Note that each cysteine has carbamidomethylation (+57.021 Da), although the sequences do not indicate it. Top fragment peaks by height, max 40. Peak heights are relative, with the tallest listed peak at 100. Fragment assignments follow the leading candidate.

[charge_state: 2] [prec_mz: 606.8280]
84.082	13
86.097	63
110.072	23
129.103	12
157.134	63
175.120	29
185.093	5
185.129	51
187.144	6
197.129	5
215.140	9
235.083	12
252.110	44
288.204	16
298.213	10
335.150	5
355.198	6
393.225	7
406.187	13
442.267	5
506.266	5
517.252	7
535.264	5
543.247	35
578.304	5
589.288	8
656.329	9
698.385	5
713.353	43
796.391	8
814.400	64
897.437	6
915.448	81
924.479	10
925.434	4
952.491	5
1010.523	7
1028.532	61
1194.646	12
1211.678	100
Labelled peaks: 175.120 [y1+]; 335.150 [y2+]; 406.187 [y3+]; 543.247 [y4+]; 656.329 [y5+]; 713.353 [y6+]; 814.400 [y7+]; 915.448 [y8+]; 1028.532 [y9+]; 185.129 [b2+]; 298.213 [b3+]; 796.391 [y7-H2O+]; 897.437 [y8-H2O+]; 1010.523 [y9-H2O+]; 157.134 [a2+]; 187.144 [int LT-CO]; 197.129 [int LT-H2O]; 215.140 [int LT]; 86.097 [imm. L/I]; 110.072 [imm. H]
Best match: AILTTGIHACR
Confidence: very high
Runners-up: n/a
Modified residues: only the fixed ones | Theoretical neutral mass: 1211.6445 Da | Mass error: -2.5 ppm | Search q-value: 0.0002 | Organism: Streptomyces rimosus | Precursor neutral mass: 1211.641 Da

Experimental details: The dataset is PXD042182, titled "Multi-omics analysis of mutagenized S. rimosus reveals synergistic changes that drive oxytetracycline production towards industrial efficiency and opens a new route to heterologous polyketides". Sample source (organism): Streptomyces rimosus subsp. rimosus. Sample conditions: material: cells. Digestion enzyme: trypsin. The instrument was Q Exactive HF. Fragments with a clear isotope pattern were recalculated as singly charged ions.